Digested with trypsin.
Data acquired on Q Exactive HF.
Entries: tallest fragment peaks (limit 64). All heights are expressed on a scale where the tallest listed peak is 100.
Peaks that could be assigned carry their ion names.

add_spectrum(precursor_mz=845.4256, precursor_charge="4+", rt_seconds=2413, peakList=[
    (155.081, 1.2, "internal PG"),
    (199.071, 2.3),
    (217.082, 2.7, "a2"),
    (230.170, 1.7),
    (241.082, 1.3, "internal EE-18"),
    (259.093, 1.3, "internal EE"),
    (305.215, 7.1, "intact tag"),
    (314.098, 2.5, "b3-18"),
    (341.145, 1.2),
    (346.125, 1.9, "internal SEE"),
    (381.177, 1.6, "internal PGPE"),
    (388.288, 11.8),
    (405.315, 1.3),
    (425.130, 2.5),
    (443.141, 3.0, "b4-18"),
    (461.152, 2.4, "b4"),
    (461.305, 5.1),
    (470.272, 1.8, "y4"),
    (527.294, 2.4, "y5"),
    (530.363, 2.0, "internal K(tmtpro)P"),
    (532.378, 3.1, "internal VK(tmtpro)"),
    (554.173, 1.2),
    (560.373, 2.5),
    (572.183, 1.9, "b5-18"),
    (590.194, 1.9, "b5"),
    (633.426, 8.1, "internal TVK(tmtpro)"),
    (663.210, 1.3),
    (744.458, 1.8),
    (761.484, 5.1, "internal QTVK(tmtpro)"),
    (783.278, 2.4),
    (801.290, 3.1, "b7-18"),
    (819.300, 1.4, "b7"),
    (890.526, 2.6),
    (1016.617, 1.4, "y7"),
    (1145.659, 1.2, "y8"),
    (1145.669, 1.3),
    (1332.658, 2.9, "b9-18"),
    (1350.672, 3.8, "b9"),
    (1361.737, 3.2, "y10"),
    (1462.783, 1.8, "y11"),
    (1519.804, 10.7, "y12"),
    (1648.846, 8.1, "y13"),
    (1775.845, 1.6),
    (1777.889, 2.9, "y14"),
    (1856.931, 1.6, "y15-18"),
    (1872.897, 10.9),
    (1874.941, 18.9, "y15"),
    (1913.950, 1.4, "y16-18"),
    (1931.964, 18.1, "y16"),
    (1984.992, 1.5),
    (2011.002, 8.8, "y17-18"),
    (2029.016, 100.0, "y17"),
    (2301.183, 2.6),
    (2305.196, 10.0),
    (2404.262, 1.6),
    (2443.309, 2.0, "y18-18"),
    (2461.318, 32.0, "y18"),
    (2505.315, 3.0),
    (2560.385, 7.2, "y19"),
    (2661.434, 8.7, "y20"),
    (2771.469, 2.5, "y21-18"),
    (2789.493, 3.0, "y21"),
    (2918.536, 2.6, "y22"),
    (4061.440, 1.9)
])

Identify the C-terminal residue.
Arginine, i.e. R.

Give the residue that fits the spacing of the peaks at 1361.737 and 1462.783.
The residue matching the gap of 101.046 is threonine (T), residue mass 101.048.

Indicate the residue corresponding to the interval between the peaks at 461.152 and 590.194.
The peaks are 129.042 apart, matching glutamate (E) with residue mass 129.043.

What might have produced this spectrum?
EDSEEQTVK(tmtpro)PGPEEGTSEEGK(tmtpro)GPPTR (95%)